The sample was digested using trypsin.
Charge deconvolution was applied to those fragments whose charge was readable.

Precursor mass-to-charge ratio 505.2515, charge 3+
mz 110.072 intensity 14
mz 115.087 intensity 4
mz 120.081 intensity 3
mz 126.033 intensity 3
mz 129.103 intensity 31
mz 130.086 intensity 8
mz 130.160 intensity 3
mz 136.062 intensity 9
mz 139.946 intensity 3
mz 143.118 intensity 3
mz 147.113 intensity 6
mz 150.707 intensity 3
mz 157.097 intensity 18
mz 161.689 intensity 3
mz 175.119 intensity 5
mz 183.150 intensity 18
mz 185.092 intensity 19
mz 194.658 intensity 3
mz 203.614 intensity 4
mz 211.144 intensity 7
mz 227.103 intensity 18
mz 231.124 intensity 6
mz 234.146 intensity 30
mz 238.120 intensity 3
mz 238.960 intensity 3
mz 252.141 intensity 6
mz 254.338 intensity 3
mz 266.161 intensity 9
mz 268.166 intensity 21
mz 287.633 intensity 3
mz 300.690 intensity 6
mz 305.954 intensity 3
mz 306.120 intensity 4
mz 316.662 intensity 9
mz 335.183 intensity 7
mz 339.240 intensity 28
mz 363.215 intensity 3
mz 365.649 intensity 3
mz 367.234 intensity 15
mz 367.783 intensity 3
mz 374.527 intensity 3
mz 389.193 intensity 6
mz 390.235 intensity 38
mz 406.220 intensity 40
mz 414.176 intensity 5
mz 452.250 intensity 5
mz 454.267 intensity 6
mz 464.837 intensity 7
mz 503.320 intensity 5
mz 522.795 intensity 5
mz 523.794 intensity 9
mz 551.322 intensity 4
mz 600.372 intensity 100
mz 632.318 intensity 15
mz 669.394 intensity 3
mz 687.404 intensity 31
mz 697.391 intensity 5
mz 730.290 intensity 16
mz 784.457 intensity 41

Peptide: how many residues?
14 amino acid residues.

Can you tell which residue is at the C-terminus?
K (lysine).

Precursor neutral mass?
Computed: 1512.733 Da. Method: (m/z − 1.00728) × 3.

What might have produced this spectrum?
KHS[+79.9663]APEPSPLGVSK 99%

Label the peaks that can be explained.
110.072 = imm. H | 129.103 = y1-H2O | 130.086 = y1-NH3 | 147.113 = y1 | 157.097 = GV internal | 183.150 = PL-CO internal | 185.092 = PS internal | 203.614 = b4-H3PO4(2+) | 211.144 = PL internal | 227.103 = PE internal | 234.146 = y2 | 252.141 = b5-H3PO4(2+) | 266.161 = b2 | 268.166 = PLG internal | 300.690 = y6(2+) | 316.662 = b6-H3PO4(2+) | 335.183 = b3-H3PO4 | 365.649 = b6(2+) | 367.234 = PLGV internal | 390.235 = y4 | 406.220 = b4-H3PO4 | 414.176 = b7(2+) | 452.250 = PSPLG internal | 454.267 = PLGVS internal | 503.320 = y5 | 551.322 = PSPLGV internal | 600.372 = y6 | 632.318 = b6-H3PO4 | 669.394 = y7-H2O | 687.404 = y7 | 730.290 = b6 | 784.457 = y8

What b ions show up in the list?
b2, b6 and b7.

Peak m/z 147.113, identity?
m/z 147.113, ion y1, the last residue (K), charge 1+.

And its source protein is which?
CKK domain-containing protein (A0A913WX81), residues 467 to 480; number of other genes with the same peptide: 1.

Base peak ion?
Identity of m/z 600.372: y6 - the last 6 residues (PLGVSK), charge 1+.